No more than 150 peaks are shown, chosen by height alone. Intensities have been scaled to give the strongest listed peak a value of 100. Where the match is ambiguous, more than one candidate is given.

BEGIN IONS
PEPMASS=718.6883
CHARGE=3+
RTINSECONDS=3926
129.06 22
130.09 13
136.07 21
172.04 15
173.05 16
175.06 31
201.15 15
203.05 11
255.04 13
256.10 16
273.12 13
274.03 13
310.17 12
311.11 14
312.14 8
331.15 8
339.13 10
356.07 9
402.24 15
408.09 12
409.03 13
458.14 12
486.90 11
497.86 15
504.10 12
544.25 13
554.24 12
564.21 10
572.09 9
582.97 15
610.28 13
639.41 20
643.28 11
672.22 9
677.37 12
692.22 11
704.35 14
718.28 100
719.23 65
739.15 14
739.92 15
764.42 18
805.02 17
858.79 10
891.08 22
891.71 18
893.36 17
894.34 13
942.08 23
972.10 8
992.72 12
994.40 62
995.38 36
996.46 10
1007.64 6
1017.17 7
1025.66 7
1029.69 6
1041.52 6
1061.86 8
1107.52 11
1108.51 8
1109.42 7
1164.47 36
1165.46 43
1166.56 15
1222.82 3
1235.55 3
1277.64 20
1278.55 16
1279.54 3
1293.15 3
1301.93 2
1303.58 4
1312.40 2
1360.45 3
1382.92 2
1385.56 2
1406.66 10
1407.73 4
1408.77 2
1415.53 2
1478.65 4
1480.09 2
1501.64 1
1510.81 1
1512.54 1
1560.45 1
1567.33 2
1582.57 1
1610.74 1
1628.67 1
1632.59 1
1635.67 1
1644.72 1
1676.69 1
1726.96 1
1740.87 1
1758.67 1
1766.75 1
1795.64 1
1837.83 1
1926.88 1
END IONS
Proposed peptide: NGTTGDMAELGITESFQVKR - confident, 99%
Mods: none
Molecular formula: C90H148N26O33S
Calculated mass: 2153.0423 Da
Precursor mass error: +0.4 ppm
Matched intensity: 41%
Backbone bonds with an ion: 14 of 19
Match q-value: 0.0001
Precursor neutral mass: 2153.043 Da
Annotation: 994.40 (y8); 1164.47 (y10); 995.38 (y8 iso1); 175.06 (y1); 891.08 (y16^2); 639.41 (y11^2); 1277.64 (y11); 764.42 (y6); 893.36 (y7); 805.02 (y14^2); 256.10 (b3-17); 1278.55 (y11 iso1); 497.86 (y8^2); 172.04 (b2); 582.97 (y10^2); 402.24 (y3); 704.35 (y12^2); 739.15 (b15^2 or y13^2); 255.04 (b3-18); 273.12 (b3); 677.37 (y5); 554.24 (y9^2); 1107.52 (y9); 339.13 (y5^2 or b7^2); 1406.66 (y12); 356.07 (b4-18); 1108.51 (y9 iso1); 1407.73 (y12 iso1)

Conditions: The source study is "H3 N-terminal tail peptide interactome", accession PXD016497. organism=Xenopus laevis. The sample: material: egg extract; extract: biotinylated H3.3 N-terminal tail peptide pull-down, streptavidin beads. The peptides come from proteins digested with trypsin. Instrument: Orbitrap Fusion (fragmentation by HCD). Expect fragment mass errors of up to 0.5 m/z.